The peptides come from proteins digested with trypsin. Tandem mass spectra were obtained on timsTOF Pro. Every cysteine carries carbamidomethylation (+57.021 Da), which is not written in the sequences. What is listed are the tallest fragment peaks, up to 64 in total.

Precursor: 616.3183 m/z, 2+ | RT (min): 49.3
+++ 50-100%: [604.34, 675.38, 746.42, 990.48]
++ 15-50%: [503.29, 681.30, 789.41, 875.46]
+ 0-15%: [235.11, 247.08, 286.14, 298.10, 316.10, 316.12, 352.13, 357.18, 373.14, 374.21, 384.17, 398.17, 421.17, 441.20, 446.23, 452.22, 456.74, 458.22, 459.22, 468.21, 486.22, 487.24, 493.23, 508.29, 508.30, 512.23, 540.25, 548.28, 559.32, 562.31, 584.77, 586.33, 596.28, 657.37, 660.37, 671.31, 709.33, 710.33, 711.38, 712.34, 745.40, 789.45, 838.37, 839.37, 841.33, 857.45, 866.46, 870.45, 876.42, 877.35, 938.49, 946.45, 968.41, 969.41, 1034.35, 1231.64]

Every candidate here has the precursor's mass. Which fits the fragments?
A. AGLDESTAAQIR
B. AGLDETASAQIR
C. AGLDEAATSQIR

Choose C, AGLDEAATSQIR. b and y ions with a match: 5 for A, 5 for B and 8 for C.

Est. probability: 0.99
Peak annotations:
y4	503.29
y5	604.34
y6	675.38
y7	746.42
y8	875.46
y9	990.48
b4	357.18
b5	486.22
y5-H2O	586.33
y6-H2O	657.37
y8-H2O	857.45
y9-NH3++	487.24
b5-H2O	468.21
a5	458.22
internal GLD	286.14
internal DEA	316.12